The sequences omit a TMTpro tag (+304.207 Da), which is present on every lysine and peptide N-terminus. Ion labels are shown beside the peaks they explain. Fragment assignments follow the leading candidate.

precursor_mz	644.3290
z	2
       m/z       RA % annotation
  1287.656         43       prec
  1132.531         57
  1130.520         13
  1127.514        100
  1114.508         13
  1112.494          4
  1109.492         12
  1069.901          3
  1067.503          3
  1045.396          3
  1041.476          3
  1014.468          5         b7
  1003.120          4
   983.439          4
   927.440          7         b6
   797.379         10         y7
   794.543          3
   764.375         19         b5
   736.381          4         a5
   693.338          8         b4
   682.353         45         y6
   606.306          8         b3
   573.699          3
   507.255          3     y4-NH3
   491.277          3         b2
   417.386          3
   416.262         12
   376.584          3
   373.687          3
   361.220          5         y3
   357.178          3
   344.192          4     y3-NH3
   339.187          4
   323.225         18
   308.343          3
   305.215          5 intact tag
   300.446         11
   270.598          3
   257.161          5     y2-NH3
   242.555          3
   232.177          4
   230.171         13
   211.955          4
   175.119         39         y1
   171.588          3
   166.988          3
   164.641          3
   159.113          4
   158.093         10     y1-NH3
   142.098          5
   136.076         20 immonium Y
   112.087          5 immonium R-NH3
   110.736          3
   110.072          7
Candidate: GEDSAYSVR
Certainty: 99%
Other contenders: none found
Modifications: only the fixed ones
Theoretical neutral mass: 1286.6427 Da
Intensity explained: 42%
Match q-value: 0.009
Protein match: Filamin-C (FLNC, Q14315)
Organism: Homo sapiens
Precursor neutral mass: 1286.643 Da
Specificity: one end was not made by the enzyme

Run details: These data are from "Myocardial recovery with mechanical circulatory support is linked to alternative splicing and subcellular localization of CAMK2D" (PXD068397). The analysed material came from Homo sapiens. enzyme=trypsin. Analysis was carried out on Q Exactive HF-X. Multiply charged fragments may be listed at their singly charged m/z, since the data were charge-deconvoluted.